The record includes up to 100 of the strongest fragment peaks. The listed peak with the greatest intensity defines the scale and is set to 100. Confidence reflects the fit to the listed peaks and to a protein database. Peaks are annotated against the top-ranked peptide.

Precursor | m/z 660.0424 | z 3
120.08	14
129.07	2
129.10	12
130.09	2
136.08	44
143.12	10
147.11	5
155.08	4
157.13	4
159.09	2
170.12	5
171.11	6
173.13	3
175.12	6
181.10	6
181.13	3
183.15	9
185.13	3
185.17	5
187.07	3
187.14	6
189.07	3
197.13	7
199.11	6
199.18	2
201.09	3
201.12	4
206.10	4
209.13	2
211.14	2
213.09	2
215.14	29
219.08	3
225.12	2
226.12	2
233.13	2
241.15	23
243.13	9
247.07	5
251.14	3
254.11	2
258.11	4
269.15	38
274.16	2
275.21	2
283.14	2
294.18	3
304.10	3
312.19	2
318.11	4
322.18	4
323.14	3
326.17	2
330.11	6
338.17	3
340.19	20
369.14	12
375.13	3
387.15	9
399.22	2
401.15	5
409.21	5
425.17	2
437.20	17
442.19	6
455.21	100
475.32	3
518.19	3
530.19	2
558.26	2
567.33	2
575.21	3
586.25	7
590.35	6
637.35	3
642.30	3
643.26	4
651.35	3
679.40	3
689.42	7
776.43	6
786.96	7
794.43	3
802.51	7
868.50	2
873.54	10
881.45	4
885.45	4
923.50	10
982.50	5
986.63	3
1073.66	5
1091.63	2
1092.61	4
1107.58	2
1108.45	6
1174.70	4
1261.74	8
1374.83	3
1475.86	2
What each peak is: 147.11 -> y1, 275.21 -> y2, 475.32 -> y4, 590.35 -> y5, 689.42 -> y6, 802.51 -> y7, 873.54 -> y8, 986.63 -> y9, 1073.66 -> y10, 1174.70 -> y11, 1261.74 -> y12, 1374.83 -> y13, 1475.86 -> y14, 786.96 -> y15(2+), 868.50 -> y16(2+), 243.13 -> b2, 129.10 -> y1-18, 130.09 -> y1-17, 679.40 -> y13-17(2+), 225.12 -> b2-18, 215.14 -> a2, 294.18 -> int PTL-18, 312.19 -> int PTL, 399.22 -> int PTLS, 136.08 -> immonium Y
Call: EIYPTLSTSLALVN(+0.98)SLKK
Posterior probability: 0.99
Modified residues: deamidation on N14
Elemental formula: C90H152N20O29
Calculated monoisotopic mass: 1977.1034 Da
Intensity explained: 27%
Bond coverage: 15 of 17
Measured neutral mass: 1977.105 Da
Residues whose order the peaks leave open: E1-I2, S15-L16

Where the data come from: The sample: organism: Metallosphaera javensis; material: whole cells; treatment: none (host monoculture). The digestion used trypsin. Instrument: Orbitrap Exploris 480 (fragmentation by HCD).